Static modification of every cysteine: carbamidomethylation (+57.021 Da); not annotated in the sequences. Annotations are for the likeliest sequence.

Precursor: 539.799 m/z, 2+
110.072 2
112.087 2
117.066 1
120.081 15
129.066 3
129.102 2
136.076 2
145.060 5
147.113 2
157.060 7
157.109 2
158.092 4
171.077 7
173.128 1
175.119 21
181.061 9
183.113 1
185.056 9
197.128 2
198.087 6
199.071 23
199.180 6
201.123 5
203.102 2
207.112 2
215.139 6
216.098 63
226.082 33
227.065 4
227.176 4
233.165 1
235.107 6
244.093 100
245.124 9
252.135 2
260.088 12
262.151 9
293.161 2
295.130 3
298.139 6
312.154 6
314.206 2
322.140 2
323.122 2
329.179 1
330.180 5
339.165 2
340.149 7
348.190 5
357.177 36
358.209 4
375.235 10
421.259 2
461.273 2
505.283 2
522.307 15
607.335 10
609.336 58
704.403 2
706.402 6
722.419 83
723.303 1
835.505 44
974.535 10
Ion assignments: [(175.119, "y1 +R"), (262.151, "y2 +S"), (522.307, "y4 +LF"), (609.336, "y5 +S"), (722.419, "y6 +L"), (835.505, "y7 +L"), (244.093, "b2 +NE"), (357.177, "b3 +L"), (157.109, "y1-18"), (158.092, "y1-17"), (245.124, "y2-17"), (704.403, "y6-18"), (226.082, "b2-18"), (227.065, "b2-17"), (339.165, "b3-18"), (340.149, "b3-17"), (216.098, "a2"), (329.179, "a3"), (173.128, "internal LS-28"), (183.113, "internal LS-18"), (199.180, "internal LL-28"), (201.123, "internal LS"), (207.112, "internal FS-28"), (227.176, "internal LL"), (235.107, "internal FS"), (314.206, "internal LLS"), (330.180, "internal SLF-18"), (348.190, "internal SLF"), (461.273, "internal LSLF"), (112.087, "R-17 immonium"), (120.081, "F immonium")]
Rank 1: NELLSLFSR (confidence 90%) or NELLSFLSR (confidence 5%)
These differ by one swap of neighbours.
Modified residues: none; Formula: C48H79N13O15; Calculated mass: 1077.5819 Da; Explained intensity: 76%; Bond coverage: 6 of 8; Order taken from the database: N1-E2, L6-F7

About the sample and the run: Proteolysis: trypsin. Tandem mass spectra were obtained on Q Exactive.